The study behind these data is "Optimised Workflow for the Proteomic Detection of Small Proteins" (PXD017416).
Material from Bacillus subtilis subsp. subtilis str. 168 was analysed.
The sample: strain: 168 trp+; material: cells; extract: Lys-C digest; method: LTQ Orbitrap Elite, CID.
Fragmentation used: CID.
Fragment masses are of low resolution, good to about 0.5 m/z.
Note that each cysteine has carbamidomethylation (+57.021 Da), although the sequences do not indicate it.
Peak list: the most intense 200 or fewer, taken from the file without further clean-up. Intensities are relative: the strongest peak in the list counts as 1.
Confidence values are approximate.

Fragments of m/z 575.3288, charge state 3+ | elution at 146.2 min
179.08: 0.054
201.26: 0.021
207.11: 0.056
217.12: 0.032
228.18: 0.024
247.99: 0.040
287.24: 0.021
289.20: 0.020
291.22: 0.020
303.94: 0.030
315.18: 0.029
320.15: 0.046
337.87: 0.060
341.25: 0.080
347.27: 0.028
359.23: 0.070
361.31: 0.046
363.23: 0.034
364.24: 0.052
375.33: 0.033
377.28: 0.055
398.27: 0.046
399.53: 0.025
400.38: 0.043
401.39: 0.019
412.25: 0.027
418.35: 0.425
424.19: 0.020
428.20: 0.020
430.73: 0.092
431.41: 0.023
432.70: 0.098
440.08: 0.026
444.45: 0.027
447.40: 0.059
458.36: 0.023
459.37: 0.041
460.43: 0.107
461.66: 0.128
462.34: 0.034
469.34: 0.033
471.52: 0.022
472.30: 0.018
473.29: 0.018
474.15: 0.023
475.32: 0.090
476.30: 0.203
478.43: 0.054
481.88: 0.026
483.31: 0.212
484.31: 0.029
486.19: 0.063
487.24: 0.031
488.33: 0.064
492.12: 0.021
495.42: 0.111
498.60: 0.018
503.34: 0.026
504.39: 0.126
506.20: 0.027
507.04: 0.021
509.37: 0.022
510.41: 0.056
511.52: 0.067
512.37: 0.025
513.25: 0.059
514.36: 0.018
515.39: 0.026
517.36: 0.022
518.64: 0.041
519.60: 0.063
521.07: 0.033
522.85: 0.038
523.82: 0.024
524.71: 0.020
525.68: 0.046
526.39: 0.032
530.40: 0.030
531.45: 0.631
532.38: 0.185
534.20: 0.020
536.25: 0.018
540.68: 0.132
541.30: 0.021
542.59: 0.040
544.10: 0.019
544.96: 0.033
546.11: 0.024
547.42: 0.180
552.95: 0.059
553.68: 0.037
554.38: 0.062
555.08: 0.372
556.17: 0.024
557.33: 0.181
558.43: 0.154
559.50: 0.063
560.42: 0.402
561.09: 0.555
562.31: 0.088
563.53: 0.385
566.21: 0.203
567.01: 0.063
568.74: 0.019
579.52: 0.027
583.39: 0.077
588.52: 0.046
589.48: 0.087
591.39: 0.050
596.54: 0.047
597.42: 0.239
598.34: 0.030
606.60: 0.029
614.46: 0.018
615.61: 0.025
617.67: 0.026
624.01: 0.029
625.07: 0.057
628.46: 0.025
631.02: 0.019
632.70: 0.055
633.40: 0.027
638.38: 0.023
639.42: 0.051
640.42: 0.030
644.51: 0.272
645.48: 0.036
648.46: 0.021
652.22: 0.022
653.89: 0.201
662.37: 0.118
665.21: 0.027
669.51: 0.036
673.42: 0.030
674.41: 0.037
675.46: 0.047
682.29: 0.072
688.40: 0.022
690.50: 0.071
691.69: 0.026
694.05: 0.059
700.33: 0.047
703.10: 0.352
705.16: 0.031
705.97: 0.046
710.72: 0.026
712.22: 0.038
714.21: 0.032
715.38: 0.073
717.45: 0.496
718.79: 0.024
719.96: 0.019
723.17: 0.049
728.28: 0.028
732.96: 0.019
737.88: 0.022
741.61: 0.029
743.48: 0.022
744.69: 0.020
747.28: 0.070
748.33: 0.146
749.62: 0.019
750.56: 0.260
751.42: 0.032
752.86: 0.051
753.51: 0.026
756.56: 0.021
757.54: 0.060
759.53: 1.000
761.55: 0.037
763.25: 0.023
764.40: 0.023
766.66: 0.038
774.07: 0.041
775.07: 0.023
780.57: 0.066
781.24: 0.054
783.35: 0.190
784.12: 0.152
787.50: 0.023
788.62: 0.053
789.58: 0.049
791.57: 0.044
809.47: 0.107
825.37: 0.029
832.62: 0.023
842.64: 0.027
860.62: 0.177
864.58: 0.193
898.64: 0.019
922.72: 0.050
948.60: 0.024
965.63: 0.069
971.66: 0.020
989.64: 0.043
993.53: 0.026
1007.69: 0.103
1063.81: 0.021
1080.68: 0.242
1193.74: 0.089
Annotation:
361.31 → y3
418.35 → y4
531.45 → y5
644.51 → y6
860.62 → y8
430.73 → y8(2+)
1007.69 → y9
504.39 → y9(2+)
703.10 → y12(2+)
207.11 → b1
476.30 → b3
589.48 → b4
717.45 → b5
864.58 → b6
965.63 → b7
483.31 → b7(2+)
1080.68 → b8
540.68 → b8(2+)
1193.74 → b9
597.42 → b9(2+)
653.89 → b10(2+)
495.42 → y9-H2O(2+)
750.56 → y13-H2O(2+)
759.53 → y7 or y13(2+)
532.38 → y5+i
645.48 → y6+i
Top hit: [Carbamyl]-YIRLQFTDILGTIK (moderate)
Measured neutral mass: 1722.965 Da